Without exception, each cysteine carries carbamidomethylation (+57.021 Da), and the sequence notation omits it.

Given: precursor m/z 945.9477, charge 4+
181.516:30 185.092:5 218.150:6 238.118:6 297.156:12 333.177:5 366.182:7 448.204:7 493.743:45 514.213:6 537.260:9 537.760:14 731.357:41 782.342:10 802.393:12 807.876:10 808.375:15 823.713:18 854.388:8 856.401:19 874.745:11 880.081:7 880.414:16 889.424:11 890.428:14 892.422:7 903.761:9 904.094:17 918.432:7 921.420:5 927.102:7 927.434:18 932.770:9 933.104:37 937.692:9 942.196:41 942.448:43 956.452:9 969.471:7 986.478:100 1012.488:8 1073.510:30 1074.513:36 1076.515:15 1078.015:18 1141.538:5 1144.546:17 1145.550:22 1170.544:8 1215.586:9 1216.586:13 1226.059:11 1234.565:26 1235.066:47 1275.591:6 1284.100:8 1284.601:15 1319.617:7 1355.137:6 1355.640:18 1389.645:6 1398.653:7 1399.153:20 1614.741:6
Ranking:
1) EKKDETTPAQGDNAQPAQLEEGEVAASPSAPSVDDAK, 0.90
Formula: C156H250N44O65 | Precursor mass error: +0.2 ppm | Explained intensity: 40% | Bonds covered: 11 of 36 | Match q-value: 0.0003 | Organism: Chlamydomonas reinhardtii | Residues the ladder does not order: E1-T6, T7-E20, E21-V24, A30-V33, A36-K37
Fragment ions:
218.150,y2 +AK
333.177,y3 +D
448.204,y4 +D
802.393,y8
889.424,y9 +S
986.478,y10 +P
493.743,y10^2
1073.510,y11 +S
537.260,y11^2
1144.546,y12 +A
1215.586,y13 +A
731.357,b6
366.182,b6^2
1076.515,b20^2
927.434,y19-18^2
1389.645,b27-17^2
297.156,int PAQ
514.213,int PSVDD
1074.513,y11+i
1145.550,y12+i

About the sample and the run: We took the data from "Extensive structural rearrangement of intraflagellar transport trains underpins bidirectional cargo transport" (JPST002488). This one is from Chlamydomonas reinhardtii. Sample conditions: strain: CC-4422 (dhc1b-3, mt+); genotype: dhc1b-3 temperature-sensitive dynein-2 heavy chain mutant; material: cilia; treatment: 34 °C for 10 hours, in situ DSSO cross-linking; medium: Tris-acetate-phosphate (TAP); extract: DSSO cross-linked peptides, size exclusion chromatography fraction; fraction: SEC B2. Cleaved with trypsin. Instrument for these spectra: Orbitrap Eclipse.